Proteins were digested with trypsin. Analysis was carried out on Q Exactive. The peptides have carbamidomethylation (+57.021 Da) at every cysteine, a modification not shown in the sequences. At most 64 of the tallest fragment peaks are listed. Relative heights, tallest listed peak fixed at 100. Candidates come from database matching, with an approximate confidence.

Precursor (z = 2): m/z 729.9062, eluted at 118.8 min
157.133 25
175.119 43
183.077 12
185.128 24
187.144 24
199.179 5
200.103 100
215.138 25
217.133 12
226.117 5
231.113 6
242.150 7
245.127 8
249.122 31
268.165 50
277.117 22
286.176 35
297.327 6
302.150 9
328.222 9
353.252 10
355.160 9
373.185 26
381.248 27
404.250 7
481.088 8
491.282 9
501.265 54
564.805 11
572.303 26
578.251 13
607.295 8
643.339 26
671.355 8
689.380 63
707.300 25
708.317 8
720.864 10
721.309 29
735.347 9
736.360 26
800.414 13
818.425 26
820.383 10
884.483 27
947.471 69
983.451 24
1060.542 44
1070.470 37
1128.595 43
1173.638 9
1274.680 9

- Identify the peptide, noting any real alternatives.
  ALTLIEEPTSGSLK
Match confidence: 0.99

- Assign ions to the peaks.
  a2 157.133, b2 185.128, b3-H2O 268.165, b3 286.176, int. LTL 328.222, b4-H2O 381.248, y4 404.250, y5 491.282, y7 689.380, y8-H2O 800.414, y8 818.425, y9 947.471, y11 1173.638, y12 1274.680
Likely also present: EFISYIESNSDR, charge 2, m/z 730.34; its peaks: y1 175.119, b2 277.117, y5 578.251, y6 707.300, y7 820.383, y9 1070.470